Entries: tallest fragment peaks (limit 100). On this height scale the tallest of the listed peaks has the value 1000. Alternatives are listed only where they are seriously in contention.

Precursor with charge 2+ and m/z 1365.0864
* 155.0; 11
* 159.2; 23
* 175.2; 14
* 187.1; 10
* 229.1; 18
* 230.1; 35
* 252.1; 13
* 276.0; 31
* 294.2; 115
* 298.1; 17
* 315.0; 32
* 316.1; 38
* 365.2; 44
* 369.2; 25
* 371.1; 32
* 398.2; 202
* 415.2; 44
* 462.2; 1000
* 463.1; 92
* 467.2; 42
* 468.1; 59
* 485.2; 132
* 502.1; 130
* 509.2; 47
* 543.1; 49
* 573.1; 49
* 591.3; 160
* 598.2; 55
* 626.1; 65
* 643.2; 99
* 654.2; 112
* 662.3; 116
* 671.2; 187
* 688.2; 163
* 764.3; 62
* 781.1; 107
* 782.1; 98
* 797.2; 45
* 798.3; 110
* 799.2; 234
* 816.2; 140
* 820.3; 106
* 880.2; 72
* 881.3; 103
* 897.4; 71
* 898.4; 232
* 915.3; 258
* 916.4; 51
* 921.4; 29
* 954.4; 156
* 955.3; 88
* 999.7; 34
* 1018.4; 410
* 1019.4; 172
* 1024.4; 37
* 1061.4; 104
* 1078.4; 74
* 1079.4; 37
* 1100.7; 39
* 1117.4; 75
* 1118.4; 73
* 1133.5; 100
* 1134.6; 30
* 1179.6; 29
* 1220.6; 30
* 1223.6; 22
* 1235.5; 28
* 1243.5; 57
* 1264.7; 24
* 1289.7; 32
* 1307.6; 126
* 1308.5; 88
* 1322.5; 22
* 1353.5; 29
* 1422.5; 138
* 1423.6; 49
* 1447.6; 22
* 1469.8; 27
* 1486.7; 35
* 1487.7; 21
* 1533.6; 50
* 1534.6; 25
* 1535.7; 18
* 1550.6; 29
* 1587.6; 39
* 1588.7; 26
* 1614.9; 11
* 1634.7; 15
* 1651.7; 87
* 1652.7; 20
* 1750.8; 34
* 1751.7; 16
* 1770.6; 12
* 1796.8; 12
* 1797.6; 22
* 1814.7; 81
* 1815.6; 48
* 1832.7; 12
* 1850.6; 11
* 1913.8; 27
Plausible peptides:
- TGDNNWQVYTQDSSDPTGTAEPAM(ox)K [99%]
Mods: oxidation on M24
Theoretical neutral mass: 2728.1559 Da
Mass error: +0.9 ppm
Bonds covered: 17 of 24
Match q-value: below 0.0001
Residues the ladder does not order: T1-N5, Q11-D12, G18-T19, M24-K25
Assignments:
ion	m/z
y2-H2O	276.0
y2	294.2
y3	365.2
b4-NH3	371.1
y4	462.2
y4 isotope	463.1
b5-NH3	485.2
b5	502.1
y5	591.3
y13^2+	654.2
y6	662.3
b6-NH3	671.2
b6	688.2
b7-H2O	798.3
b7-NH3	799.2
b7	816.2
y8	820.3
b8-H2O	897.4
b8-NH3	898.4
b8	915.3
b8 isotope	916.4
y9	921.4
y10	1018.4
y10 isotope	1019.4
b9-NH3	1061.4
b9	1078.4
b9 isotope	1079.4
y11	1133.5
y11 isotope	1134.6
b10	1179.6
y12	1220.6
b11 or y13	1307.6
y14 or b12	1422.5
y15-NH3	1533.6
y15-NH3 isotope	1534.6
y15	1550.6
y16	1651.7
y16 isotope	1652.7
y17-H2O	1796.8
y17	1814.7
y17 isotope	1815.6
y18	1913.8

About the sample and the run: Cleaved with trypsin. The fragmentation method was HCD, and the measurements were made on Orbitrap Fusion. Fragment tolerance: 0.5 m/z.